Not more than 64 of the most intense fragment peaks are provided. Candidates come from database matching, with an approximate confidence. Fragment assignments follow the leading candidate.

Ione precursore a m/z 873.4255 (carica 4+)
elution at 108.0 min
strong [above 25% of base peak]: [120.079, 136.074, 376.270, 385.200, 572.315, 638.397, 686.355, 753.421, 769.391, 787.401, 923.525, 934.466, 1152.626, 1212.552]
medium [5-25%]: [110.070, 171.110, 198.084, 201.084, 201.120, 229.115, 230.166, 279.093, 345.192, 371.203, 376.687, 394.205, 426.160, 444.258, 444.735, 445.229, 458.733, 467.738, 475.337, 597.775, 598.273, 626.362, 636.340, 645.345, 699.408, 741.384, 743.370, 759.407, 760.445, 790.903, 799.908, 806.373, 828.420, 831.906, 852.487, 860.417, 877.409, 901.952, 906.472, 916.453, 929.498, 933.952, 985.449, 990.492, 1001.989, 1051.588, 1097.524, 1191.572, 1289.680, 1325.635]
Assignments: y1 (376.270), y2 (475.337), y3 (638.397), y4 (753.421), y5 (852.487), y6 (923.525), y7 (1051.588), y8 (1152.626), y9 (1289.680), y9 2+ (645.345), y12 2+ (831.906), y13 2+ (860.417), y14 2+ (933.952), b1 (345.192), b2 (444.258), b3 (572.315), b4 (686.355), b5 (787.401), b6 (934.466), b7 (1097.524), b8 (1212.552), b9 (1325.635), y9-H2O 2+ (636.340), y12-CH4SO 2+ (799.908), y13-CH4SO 2+ (828.420), y14-CH4SO 2+ (901.952), b5-H2O (769.391), b6-H2O (916.453), a5 (759.407), a6 (906.472), VA internal (171.110), AE internal (201.084), DI-CO internal (201.120), DI internal (229.115), YD internal (279.093), FYD internal (426.160), immonium H (110.070), immonium F (120.079), immonium Y (136.074), whole tag (230.166)
Proposed sequence: [TMT6plex]-DVQNTFYDIVAEFGPM[Oxidation]EHTQAVDYVK[TMT6plex] [confident, 99%]
Formula: C152[13C]8H238N34[15N]2O49S
Theoretical neutral mass: 3489.7168 Da
Explained intensity: 79%
Protein's organism: Mus musculus
Precursor neutral mass: 3489.673 Da
Order not fixed by the main ion series: V10-E12, P15-E17

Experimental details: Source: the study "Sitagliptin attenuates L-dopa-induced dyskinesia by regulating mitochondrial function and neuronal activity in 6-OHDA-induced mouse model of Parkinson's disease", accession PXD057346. This one is from Mus musculus. Conditions of this sample: run type: fraction series; material: striatum; mixed conditions: vehicle + L-dopa and sitagliptin + L-dopa; fraction: fraction 01. The proteins had been digested by trypsin. How were the spectra acquired? On Orbitrap Exploris 240, using HCD.